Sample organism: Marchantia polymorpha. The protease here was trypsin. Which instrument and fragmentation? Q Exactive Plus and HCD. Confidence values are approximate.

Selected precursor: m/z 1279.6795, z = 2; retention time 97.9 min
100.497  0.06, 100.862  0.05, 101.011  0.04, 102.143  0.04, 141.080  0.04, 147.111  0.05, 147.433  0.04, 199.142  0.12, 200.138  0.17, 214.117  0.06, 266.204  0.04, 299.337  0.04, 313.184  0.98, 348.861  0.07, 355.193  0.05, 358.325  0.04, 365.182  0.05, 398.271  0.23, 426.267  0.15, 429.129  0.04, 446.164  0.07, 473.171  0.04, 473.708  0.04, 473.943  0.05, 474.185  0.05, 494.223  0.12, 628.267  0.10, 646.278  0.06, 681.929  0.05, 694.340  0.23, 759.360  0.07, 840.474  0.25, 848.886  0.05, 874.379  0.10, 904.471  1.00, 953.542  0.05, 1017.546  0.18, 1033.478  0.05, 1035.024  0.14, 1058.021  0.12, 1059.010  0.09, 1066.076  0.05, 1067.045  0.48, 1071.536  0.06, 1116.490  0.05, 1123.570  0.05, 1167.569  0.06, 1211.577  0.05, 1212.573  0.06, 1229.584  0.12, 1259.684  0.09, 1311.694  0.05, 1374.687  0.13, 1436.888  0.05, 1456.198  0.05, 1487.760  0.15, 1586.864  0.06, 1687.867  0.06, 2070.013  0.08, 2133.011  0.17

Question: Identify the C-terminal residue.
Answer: K (lysine).

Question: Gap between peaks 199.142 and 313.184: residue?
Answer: They sit 114.042 apart, and that matches asparagine (N) (residue mass 114.043).

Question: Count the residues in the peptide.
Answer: It has 23 residues.

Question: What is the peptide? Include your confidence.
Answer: VVNIPNSM(+15.99)TVLDELLPISIEM(+15.99)AK
Reliability: very strong

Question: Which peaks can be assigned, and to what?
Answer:
y1	147.11
b2	199.14
y2-H2O	200.14
internal-VN	214.12
b3	313.18
y3	365.18
a4	398.27
b4	426.27
internal-PNSM(+15.99)	446.16
y4	494.22
internal-PNSM(+15.99)TV	646.28
y6	694.34
y8-CH4SO	840.47
y8	904.47
y9	1017.55
y19-H2O^2	1058.02
y19^2	1067.05
b10	1071.54
y20^2	1123.57
y11	1259.68
y12	1374.69
y14	1586.86

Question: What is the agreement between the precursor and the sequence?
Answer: Against the calculated m/z of 1279.6764, the error is +2.4 ppm.

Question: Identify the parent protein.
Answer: UDP-glucose 4,6-dehydratase (AXG93_4666s1170, A0A176W4M3), residues 572 to 594.

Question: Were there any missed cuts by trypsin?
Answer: None present.